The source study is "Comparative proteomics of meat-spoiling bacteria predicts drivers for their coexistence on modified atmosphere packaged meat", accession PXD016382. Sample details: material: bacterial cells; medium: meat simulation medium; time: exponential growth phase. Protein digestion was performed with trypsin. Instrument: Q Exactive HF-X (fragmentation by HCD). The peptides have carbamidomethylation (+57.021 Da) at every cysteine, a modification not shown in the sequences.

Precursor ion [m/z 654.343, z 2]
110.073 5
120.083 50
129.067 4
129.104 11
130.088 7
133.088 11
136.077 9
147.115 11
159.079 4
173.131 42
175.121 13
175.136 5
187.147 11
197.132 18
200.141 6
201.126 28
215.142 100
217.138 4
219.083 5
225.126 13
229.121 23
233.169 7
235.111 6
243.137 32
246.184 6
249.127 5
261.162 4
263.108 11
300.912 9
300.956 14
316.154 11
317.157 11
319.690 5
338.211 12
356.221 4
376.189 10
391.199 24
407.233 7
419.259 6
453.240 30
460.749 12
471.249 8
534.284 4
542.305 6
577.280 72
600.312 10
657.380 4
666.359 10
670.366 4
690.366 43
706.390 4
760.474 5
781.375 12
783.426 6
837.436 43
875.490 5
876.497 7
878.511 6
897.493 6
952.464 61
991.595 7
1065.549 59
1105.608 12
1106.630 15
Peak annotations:
175.121 y1 +R
391.199 y3 +SE
577.280 y4 +W
690.366 y5 +I
837.436 y6 +F
952.464 y7 +D
1065.549 y8 +L
243.137 b2 +EI
356.221 b3 +L
471.249 b4 +D
225.126 b2-H2O
338.211 b3-H2O
453.240 b4-H2O
600.312 b5-H2O
215.142 a2
201.126 int. LD-CO
229.121 int. LD
233.169 int. FI-CO
235.111 int. DF-CO
261.162 int. FI
263.108 int. DF
376.189 int. LDF
120.083 Imm-F
Rank 1: EILDFIWSER
P(correct): 99%
Molecular formula: C61H90N14O18 | Share of listed intensity explained: 65% | Species: Carnobacterium maltaromaticum | Measured neutral mass: 1306.671 Da